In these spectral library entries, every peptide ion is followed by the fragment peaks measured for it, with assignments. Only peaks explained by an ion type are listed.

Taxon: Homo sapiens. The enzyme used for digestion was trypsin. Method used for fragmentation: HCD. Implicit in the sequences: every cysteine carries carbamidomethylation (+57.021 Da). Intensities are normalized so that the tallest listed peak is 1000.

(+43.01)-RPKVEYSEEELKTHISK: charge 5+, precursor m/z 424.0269
```
136.075 / 1000 <immonium Y>
129.102 / 952 <y1-H2O>
234.144 / 765 <y2>
200.114 / 597 <b1>
585.334 / 473 <y5>
147.112 / 264 <y1>
347.228 / 241 <y3>
253.663 / 222 <b4-H2O^2>
217.081 / 216 <int SE>
713.427 / 203 <y6>
650.838 / 198 <y11^2>
484.286 / 197 <y4>
357.218 / 196 <y6^2>
239.113 / 188 <int TH>
469.275 / 181 <y8-H2O^2>
130.086 / 178 <y1-NH3>
443.231 / 162 <b7-H2O^2>
216.134 / 156 <y2-H2O>
262.668 / 156 <b4^2>
352.197 / 149 <int THI>
413.759 / 147 <y7^2>
653.371 / 142 <b5>
533.795 / 124 <y9-H2O^2>
226.154 / 124 <int PK>
581.278 / 120 <b9^2>
516.756 / 120 <b8^2>
251.149 / 119 <int HI>
408.236 / 114 <b3-NH3>
189.087 / 113 <int SE-CO>
327.189 / 110 <b5^2>
276.176 / 106 <y7^3>
293.171 / 103 <y5^2>
452.236 / 102 <b7^2>
420.624 / 101 <parent-NH3^5>
524.328 / 99 <b4>
259.092 / 99 <int EE>
408.721 / 98 <b6^2>
201.124 / 94 <int IS>
241.081 / 90 <int EE-H2O>
826.516 / 87 <y7>
567.323 / 81 <y5-H2O>
```
Confidence: 0.99

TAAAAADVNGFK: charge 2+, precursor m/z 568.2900
```
271.139 / 1000 <int VNG>
173.092 / 947 <b2>
145.097 / 799 <a2>
821.413 / 554 <y8>
244.128 / 531 <b3>
750.376 / 484 <y7>
963.487 / 361 <y10>
892.449 / 355 <y9>
564.312 / 287 <y5>
679.339 / 246 <y6>
465.244 / 206 <y4>
129.102 / 187 <y1-H2O>
120.081 / 159 <immonium F>
351.201 / 153 <y3>
226.118 / 144 <b3-H2O>
214.118 / 136 <int AAA>
147.113 / 130 <y1>
315.165 / 117 <b4>
258.108 / 92 <int AAD>
130.086 / 90 <y1-NH3>
```
Confidence: 0.99

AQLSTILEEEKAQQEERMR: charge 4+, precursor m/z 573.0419
```
838.407 / 1000 <y13^2>
781.866 / 757 <y12^2>
200.103 / 755 <b2>
183.076 / 439 <b2-NH3>
659.661 / 404 <y16^3>
894.950 / 334 <y14^2>
697.359 / 322 <y17^3>
284.161 / 306 <int LST-H2O>
717.345 / 275 <y11^2>
559.273 / 265 <y13^3>
596.967 / 235 <y14^3>
945.479 / 217 <y15^2>
988.992 / 189 <y16^2>
630.652 / 183 <y15^3>
652.822 / 147 <y10^2>
187.144 / 138 <int TI-CO>
588.298 / 120 <y9^2>
524.251 / 115 <y8^2>
215.140 / 110 <int TI>
313.188 / 106 <b3>
173.129 / 100 <int LS-CO>
302.171 / 99 <int LST>
773.355 / 95 <y12-NH3^2>
175.119 / 94 <y1>
197.128 / 91 <int TI-H2O>
189.087 / 84 <int ST>
201.124 / 80 <int LS>
829.893 / 73 <y13-NH3^2>
415.256 / 65 <int LSTI>
```
Confidence: 0.99

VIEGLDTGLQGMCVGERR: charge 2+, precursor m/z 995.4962
```
682.330 / 1000 <y12^2>
824.895 / 311 <y15^2>
175.118 / 202 <y1>
185.164 / 188 <a2>
986.487 / 150 <parent-H2O^2>
947.417 / 137 <y8-NH3>
331.219 / 100 <y2>
213.159 / 99 <b2>
889.418 / 88 <y16^2>
1075.475 / 80 <y9-NH3>
1461.652 / 79 <y13-NH3>
1245.580 / 75 <y11-NH3>
500.255 / 74 <y4-NH3>
631.807 / 63 <y11^2>
1346.625 / 61 <y12-NH3>
945.959 / 57 <y17^2>
964.443 / 54 <y8>
739.843 / 52 <y13^2>
399.223 / 52 <b4>
1631.763 / 52 <y15-NH3>
1760.797 / 46 <y16-NH3>
1815.868 / 41 <b17>
186.087 / 39 <int QG>
300.154 / 37 <int IEG>
415.181 / 37 <int EGLD>
546.752 / 35 <y9^2>
759.355 / 33 <y6-NH3>
880.415 / 32 <y16-H2O^2>
731.331 / 28 <y13-NH3^2>
1188.558 / 26 <y10-NH3>
314.192 / 26 <y2-NH3>
785.401 / 24 <b8>
1478.670 / 24 <y13>
673.820 / 23 <y12-NH3^2>
371.228 / 22 <a4>
1262.600 / 22 <y11>
1092.493 / 22 <y9>
```
Confidence: 0.99